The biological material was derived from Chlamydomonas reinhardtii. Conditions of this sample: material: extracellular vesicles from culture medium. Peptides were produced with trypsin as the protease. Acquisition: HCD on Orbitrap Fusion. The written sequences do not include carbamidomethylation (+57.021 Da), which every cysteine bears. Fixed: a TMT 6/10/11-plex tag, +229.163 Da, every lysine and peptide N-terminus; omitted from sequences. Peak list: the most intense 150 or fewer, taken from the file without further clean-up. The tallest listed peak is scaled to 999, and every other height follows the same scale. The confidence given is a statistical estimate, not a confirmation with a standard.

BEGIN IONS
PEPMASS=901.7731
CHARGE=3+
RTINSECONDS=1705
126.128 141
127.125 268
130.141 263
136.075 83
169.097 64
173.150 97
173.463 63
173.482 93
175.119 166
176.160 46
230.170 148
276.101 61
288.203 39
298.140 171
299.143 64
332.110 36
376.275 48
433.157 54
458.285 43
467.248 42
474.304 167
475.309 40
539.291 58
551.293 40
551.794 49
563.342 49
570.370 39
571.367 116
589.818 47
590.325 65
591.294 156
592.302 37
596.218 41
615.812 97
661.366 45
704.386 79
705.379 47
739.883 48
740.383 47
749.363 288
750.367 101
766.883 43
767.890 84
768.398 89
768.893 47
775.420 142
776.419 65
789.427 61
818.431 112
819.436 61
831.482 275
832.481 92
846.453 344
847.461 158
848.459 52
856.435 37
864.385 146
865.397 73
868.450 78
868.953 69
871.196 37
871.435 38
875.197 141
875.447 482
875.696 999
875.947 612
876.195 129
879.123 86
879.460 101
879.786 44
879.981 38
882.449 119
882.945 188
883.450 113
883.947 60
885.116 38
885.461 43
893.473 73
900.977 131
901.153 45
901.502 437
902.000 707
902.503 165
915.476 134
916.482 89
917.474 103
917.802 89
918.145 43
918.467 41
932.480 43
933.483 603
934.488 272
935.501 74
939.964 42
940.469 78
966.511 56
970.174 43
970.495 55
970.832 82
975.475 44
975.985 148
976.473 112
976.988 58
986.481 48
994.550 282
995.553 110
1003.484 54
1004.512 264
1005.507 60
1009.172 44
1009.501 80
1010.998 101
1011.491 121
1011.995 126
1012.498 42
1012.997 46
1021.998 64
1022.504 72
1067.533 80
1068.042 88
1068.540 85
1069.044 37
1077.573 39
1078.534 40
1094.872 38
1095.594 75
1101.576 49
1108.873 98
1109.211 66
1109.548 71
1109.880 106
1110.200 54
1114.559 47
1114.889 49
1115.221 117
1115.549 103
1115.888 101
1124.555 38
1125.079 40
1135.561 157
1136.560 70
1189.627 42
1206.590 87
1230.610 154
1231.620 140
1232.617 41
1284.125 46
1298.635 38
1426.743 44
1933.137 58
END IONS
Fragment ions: 126.128: reporter ion, 127.125: reporter ion, 130.141: reporter ion, 136.075: imm(Y), 175.119: y(1), 230.170: tag ion, 332.110: TDD internal, 433.157: TTDD internal, 458.285: b(2), 467.248: y(10)^2, 571.367: b(3), 590.325: y(5), 661.366: y(6), 789.427: y(8), 831.482: b(5), 832.481: b(5)+i, 846.453: y(9), 847.461: y(9)+i, 848.459: y(9)+2i, 915.476: y(10)-H2O, 916.482: y(10)-H2O+i, 933.483: y(10), 934.488: y(10)+i, 994.550: b(6), 995.553: b(6)+i, 1004.512: y(11), 1005.507: y(11)+i, 1077.573: b(7)-H2O, 1095.594: b(7), 1135.561: y(12), 1136.560: y(12)+i, 1206.590: y(13)
Top candidate: LDLPYYTTDDAAMASGGAAQTSVR (prob. 99%)
PTMs: only the fixed ones
Molecular formula: C113[13C]4H184N29[15N]O41S
Theoretical neutral mass: 2702.3061 Da
Mass error: -3.2 ppm
Share of listed intensity explained: 28%
Backbone bonds with an ion: 14 of 23
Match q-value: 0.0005
Organism: Chlamydomonas reinhardtii
Order not shown by the fragments: L1-D2, P4-Y5, T8-A11, G17-A18, Q20-V23